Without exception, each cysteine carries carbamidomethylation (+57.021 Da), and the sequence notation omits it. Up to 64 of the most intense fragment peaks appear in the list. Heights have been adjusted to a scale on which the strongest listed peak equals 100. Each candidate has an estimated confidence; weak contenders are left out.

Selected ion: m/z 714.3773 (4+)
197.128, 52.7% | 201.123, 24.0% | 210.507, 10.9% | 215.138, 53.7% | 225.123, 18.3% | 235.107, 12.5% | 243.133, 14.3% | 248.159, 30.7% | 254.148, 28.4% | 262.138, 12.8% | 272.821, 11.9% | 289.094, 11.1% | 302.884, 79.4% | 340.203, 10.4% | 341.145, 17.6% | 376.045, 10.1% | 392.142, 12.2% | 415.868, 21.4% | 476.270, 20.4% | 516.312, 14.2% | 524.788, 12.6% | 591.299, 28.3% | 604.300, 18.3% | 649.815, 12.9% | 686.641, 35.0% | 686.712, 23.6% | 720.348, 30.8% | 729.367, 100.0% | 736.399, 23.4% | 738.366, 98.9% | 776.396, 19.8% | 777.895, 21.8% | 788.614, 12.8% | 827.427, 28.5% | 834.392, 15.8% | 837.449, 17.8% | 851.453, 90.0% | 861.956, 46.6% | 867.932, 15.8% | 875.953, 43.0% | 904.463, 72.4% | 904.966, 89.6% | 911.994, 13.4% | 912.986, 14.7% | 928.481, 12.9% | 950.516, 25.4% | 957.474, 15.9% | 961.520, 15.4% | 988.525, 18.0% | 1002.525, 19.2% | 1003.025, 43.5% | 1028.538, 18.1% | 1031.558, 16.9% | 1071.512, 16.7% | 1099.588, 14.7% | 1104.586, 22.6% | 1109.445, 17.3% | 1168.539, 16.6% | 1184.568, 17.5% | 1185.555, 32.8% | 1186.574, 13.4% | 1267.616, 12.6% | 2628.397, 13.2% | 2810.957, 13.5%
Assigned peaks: 248.159: y2 +TK | 476.270: y4 +EV | 591.299: y5 +D | 738.366: y6 +F | 851.453: y7 +I | 950.516: y8 +V | 1104.586: y10 +GP | 911.994: y17++ | 961.520: y18++ +V | 720.348: b6 | 834.392: b7 +N | 729.367: b13++ | 777.895: b14++ +P | 875.953: b16++ +PV | 904.463: b17++ +G | 1002.525: b19++ +PV | 254.148: int(PVG) | 392.142: int(FDE) | 904.966: b17++ 13C | 1003.025: b19++ 13C
Candidate sequences: {"KGFCQVNVVDRPGPPVGPVIFDEVTK": "almost certain"}
Calculated monoisotopic mass: 2853.4847 Da
Share of listed intensity explained: 48%
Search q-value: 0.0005
Measured neutral mass: 2853.480 Da

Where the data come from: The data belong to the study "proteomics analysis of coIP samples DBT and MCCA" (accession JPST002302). The specimen is from Mus musculus. Sample conditions: genotype: wild type; treatment: anti-MCCA antibody pull-down. The proteins underwent trypsin digestion. The mass spectrometer used was Q Exactive, with HCD as the fragmentation method.